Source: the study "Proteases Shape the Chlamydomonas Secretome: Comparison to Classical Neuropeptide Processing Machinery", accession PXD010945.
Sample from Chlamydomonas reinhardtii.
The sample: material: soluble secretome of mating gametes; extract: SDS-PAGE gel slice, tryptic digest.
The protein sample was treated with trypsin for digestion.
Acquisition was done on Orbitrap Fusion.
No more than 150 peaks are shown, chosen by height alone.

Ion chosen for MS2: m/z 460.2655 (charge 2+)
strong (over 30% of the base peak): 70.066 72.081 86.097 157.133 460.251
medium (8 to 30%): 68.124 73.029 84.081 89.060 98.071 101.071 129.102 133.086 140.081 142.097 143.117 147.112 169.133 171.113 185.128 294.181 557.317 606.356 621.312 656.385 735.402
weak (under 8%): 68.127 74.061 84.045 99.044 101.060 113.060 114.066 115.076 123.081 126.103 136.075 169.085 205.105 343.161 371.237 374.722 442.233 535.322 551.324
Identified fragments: 147.112: y1 +K; 294.181: y2 +F; 535.322: y5 +AAV; 606.356: y6 +A; 735.402: y7 +E; 185.128: b2 +AL; 129.102: y1-H2O; 157.133: a2; 143.117: internal AV-CO; 171.113: internal AV; 343.161: internal EAAA; 72.081: Imm-V; 84.045: Imm-E-H2O; 84.081: Imm-K-NH3; 86.097: Imm-L/I
Best match: ALEAAAVFK
Est. probability: 99%
PTMs: none
Precursor mass error: -1.1 ppm
Share of listed intensity explained: 48%
Protein: Gelsolin-like domain-containing protein (CHLRE_12g555550v5, A0A2K3D5U6)
Protein positions: 190-198
Protein's organism: Chlamydomonas reinhardtii
Neutral mass: 918.516 Da